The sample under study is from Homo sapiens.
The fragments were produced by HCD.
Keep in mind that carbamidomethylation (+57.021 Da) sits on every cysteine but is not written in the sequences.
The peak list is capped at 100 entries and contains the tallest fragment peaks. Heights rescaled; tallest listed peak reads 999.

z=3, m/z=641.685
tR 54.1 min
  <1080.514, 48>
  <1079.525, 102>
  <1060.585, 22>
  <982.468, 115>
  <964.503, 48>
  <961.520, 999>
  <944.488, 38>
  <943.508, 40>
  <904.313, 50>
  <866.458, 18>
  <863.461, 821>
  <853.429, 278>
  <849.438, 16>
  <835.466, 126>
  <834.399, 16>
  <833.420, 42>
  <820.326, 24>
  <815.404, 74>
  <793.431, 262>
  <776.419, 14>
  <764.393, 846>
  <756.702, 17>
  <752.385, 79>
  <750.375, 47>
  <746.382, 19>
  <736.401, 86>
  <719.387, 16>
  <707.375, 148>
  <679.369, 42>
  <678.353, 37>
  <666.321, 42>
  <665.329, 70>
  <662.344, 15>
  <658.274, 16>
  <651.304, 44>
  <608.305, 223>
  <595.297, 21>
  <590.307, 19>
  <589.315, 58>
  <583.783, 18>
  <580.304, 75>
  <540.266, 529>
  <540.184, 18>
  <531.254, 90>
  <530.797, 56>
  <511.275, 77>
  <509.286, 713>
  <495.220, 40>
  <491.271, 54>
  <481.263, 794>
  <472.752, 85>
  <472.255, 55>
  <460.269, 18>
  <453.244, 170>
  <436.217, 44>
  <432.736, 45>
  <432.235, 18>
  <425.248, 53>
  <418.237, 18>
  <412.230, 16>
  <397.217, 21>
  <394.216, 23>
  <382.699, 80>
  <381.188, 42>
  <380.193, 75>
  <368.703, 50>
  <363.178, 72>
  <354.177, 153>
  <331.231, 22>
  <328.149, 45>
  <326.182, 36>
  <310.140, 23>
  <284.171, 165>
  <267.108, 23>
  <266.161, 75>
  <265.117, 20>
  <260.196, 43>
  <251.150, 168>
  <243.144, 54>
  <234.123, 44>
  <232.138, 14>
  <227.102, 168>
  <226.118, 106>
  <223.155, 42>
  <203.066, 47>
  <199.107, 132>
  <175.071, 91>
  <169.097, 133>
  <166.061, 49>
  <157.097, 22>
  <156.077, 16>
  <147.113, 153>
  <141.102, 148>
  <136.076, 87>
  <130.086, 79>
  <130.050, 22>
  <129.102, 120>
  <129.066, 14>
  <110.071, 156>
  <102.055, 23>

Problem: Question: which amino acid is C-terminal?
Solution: Lysine (K).

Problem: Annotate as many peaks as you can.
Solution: y1+ +K at 147.113; y2+ +H at 284.171; y3+ +Q at 412.230; y4+ +P at 509.286; y6+ +QV at 736.401; y7+ +G at 793.431; y7++ at 397.217; y8++ +A at 432.736; y9+ +P at 961.520; y9++ at 481.263; y10+ +V at 1060.585; y10++ at 530.797; b2+ +LH at 251.150; b3+ +E at 380.193; b5+ +EV at 608.305; b6+ +V at 707.375; b7+ +G at 764.393; b7++ at 382.699; b8+ +V at 863.461; b8++ at 432.235; y1-H2O+ at 129.102; y1-NH3+ at 130.086; y2-H2O+ at 266.161; y3-H2O+ at 394.216; y4-H2O+ at 491.271; y6-NH3+ at 719.387; y9-NH3+ at 944.488; y9-NH3++ at 472.752; b7-H2O+ at 746.382; a2+ at 223.155; a5+ at 580.304; a8+ at 835.466; AG internal at 129.066; PA-CO internal at 141.102; VG internal at 157.097; PA internal at 169.097; PQ internal at 226.118; HE internal at 267.108; PAGQ internal at 354.177; PQH internal at 363.178; QVPQ internal at 453.244; HEEV internal at 495.220; imm(E) at 102.055; imm(H) at 110.071

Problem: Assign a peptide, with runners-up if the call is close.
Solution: LHEEVVGVVPAGQVPQHK
Conf.: 99%

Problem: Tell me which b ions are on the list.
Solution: b2, b3, b5, b6, b7 and b8.

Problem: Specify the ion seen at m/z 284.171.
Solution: m/z 284.171, ion y2+, the last 2 residues (HK), charge 1+.

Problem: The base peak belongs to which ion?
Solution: That's y9+ at m/z 961.520, in other words the last 9 residues (PAGQVPQHK), charge 1+.